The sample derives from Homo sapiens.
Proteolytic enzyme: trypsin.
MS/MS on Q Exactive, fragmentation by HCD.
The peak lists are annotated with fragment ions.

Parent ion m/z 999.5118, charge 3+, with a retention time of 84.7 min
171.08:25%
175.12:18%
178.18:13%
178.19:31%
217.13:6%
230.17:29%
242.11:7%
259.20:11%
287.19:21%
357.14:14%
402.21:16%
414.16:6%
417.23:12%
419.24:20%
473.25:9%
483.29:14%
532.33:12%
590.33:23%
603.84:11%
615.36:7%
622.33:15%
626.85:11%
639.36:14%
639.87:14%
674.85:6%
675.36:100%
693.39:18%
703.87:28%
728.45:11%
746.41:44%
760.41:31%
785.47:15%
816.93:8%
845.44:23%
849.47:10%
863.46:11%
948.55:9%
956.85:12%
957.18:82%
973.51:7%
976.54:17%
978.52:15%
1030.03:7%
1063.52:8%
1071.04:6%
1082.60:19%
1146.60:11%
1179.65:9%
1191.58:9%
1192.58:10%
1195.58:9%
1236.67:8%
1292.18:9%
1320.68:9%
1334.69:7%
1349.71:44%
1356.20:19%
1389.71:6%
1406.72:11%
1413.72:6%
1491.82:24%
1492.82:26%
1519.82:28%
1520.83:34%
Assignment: none found
Precursor neutral mass: 2995.514 Da